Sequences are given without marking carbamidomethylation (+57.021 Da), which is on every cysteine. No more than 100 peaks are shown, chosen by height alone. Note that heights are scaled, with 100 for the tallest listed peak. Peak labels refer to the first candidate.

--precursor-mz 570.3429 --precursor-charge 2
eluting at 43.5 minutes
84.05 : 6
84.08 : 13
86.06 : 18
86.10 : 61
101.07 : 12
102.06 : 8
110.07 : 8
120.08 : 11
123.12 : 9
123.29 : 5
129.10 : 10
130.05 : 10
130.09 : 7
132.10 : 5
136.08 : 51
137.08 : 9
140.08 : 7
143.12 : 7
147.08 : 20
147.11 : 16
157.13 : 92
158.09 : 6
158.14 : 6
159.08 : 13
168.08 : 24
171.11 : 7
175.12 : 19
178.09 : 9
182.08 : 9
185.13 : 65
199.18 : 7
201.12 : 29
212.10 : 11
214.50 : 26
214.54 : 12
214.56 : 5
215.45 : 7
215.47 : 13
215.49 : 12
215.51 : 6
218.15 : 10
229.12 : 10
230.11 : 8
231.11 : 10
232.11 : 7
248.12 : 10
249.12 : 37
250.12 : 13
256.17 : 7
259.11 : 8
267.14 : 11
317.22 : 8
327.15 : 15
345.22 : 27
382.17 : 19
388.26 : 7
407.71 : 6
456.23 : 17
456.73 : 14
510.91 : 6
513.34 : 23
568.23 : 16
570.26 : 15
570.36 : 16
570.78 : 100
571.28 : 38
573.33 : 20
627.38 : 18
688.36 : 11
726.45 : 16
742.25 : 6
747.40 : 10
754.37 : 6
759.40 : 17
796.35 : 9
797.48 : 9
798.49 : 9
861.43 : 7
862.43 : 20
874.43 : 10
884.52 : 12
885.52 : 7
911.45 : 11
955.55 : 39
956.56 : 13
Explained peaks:
- 147.11: y1+
- 317.22: y3+
- 513.34: y5+
- 627.38: y6+
- 726.45: y7+
- 797.48: y8+
- 884.52: y9+
- 955.55: y10+
- 185.13: b2+
- 256.17: b3+
- 129.10: y1-H2O+
- 130.09: y1-NH3+
- 157.13: a2+
- 212.10: int ASA-H2O
- 230.11: int ASA
- 84.08: imm(K-NH3)
- 86.10: imm(L/I)
- 158.14: a2+ 13C
- 798.49: y8+ 13C
- 956.56: y10+ 13C
Top hit: AIASAVNPVAVK
Certainty: 99%
Mods: none
Monoisotopic mass: 1138.6710 Da
Precursor mass error: +0.2 ppm
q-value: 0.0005
Source protein: Elongation factor 3B (HEF3, P53978)
Position in protein: 116-127
Order not fixed by the main ion series: A1-I2, P8-V9, A10-V11

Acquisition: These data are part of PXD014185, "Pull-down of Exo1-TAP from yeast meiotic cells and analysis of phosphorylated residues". The sample was obtained from Saccharomyces cerevisiae. Study of how the Cdc5 kinase phosphorylates the nuclease Exo1 during meiotic recombination in budding yeast. TAP-tagged Exo1 was pulled down from synchronous ndt80-deleted meiotic cells after induction of CDC5, and the gel band was analysed to map phosphorylated residues. The sample: strain: VBD2070; material: meiotic cells; genotype: ndt80 deletion, Exo1-TAP, inducible CDC5; treatment: CDC5 induction; time: 8 h 15 min in meiosis (1 h 15 min after CDC5 induction); medium: sporulation medium; extract: Exo1-TAP pull-down, excised gel band. Digestion of the proteins employed trypsin. For these measurements the instrument was Q Exactive HF-X and fragmentation was done by HCD.